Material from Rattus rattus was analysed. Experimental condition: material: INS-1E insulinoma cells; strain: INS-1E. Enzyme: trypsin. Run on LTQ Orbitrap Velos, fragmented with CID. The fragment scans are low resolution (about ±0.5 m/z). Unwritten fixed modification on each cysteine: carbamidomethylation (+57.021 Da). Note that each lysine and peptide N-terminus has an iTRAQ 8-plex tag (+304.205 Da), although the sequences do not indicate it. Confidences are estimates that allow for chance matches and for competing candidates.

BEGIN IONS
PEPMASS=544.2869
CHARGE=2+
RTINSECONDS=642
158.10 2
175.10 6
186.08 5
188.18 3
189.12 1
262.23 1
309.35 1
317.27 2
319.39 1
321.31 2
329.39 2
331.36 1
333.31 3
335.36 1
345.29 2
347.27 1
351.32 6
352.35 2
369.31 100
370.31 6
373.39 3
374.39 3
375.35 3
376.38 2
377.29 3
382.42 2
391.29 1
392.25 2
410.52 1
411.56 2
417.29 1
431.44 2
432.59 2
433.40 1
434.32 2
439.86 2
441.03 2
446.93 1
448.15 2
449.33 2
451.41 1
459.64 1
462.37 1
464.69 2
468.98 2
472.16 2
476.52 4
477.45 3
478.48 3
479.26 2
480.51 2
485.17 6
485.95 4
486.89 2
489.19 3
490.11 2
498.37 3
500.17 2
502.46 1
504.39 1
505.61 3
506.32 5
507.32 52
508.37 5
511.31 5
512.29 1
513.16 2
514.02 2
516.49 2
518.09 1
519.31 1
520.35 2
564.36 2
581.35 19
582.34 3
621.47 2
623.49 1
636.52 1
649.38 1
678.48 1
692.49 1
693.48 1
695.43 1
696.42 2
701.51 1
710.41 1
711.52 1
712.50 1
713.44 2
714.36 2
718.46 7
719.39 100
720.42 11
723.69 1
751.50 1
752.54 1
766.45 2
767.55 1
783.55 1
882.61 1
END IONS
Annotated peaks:
175.10,y(1) +R
369.31,y(3) +PP
581.35,y(5) +PD
507.32,b(2) +SD
719.39,b(4) +PD
158.10,y(1)-NH3
351.32,y(3)-H2O
564.36,y(5)-NH3
352.35,y(3)-H2O 13C
370.31,y(3) 13C
508.37,b(2) 13C
582.34,y(5) 13C
720.42,b(4) 13C
Best hit: SDPDPPR
Confidence: 70%
Measured neutral mass: 1086.559 Da